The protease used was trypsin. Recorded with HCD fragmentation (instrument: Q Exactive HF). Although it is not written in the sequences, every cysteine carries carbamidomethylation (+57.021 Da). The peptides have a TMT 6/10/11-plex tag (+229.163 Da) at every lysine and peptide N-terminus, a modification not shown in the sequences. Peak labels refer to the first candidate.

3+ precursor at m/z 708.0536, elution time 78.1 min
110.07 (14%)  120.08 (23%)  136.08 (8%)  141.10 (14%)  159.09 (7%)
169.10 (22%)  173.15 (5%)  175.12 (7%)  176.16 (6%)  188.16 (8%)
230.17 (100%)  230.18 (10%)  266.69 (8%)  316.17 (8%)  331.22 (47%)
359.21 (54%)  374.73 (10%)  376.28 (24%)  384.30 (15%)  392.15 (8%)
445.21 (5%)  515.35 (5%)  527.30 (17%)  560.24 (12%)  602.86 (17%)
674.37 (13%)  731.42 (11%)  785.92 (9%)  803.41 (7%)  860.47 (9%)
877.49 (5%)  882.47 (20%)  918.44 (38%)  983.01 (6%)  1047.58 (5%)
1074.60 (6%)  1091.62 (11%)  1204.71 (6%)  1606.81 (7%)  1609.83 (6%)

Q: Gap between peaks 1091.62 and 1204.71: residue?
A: Subtraction gives 113.09, which matches the residue mass of leucine or isoleucine (L/I) (113.08).

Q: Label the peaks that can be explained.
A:
m/z 120.08: imm F
m/z 141.10: PA-CO internal
m/z 169.10: PA internal
m/z 230.17: intact tag
m/z 266.69: y2²⁺
m/z 316.17: PAF internal
m/z 359.21: b1
m/z 374.73: y4²⁺
m/z 376.28: y1
m/z 392.15: FED internal
m/z 445.21: PAFE internal
m/z 515.35: y2-NH3
m/z 527.30: b3
m/z 560.24: PAFED internal
m/z 602.86: y8²⁺
m/z 674.37: b4
m/z 731.42: y4-NH3
m/z 803.41: b5
m/z 860.47: y5-NH3
m/z 877.49: y5
m/z 882.47: y13²⁺
m/z 918.44: b6
m/z 1074.60: y7-NH3
m/z 1091.62: y7
m/z 1204.71: y8

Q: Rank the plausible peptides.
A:
- EPAFEDITLESERK - 99%

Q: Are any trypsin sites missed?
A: n = 1; after R13.

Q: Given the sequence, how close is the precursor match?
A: Taking 708.0526 as the calculated m/z, the error equals +1.4 ppm.

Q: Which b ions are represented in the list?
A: b1, b3, b4, b5 and b6.

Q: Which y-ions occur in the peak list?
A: y1, y2, y4, y5, y7, y8 and y13.